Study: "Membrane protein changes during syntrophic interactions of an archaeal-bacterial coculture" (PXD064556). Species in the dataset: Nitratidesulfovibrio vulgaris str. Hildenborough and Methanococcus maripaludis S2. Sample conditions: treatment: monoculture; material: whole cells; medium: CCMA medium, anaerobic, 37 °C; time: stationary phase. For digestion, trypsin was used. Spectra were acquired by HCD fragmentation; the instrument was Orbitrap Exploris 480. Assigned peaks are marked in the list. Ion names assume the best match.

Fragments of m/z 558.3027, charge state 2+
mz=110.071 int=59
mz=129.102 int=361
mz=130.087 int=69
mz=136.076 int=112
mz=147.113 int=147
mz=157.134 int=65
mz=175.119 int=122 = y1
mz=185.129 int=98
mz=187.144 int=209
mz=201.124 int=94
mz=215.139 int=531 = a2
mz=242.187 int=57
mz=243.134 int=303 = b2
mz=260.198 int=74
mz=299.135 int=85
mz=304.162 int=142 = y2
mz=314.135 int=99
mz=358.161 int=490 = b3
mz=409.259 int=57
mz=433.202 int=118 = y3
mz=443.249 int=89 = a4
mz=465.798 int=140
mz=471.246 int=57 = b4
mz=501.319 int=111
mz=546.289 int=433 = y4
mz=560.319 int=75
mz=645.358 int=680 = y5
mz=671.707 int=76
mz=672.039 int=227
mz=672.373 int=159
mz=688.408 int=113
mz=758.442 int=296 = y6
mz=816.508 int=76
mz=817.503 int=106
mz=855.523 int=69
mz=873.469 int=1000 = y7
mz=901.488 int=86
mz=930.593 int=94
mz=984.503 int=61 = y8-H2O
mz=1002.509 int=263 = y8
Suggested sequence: LEDIVIEER (confidence 99%)
Molecular formula: C48H82N12O18
Matched intensity: 61%
Backbone bonds with an ion: 8 of 8
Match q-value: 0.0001
Taxon: Methanococcus maripaludis
Observed mass: 1114.591 Da
Stretches of unproven order: none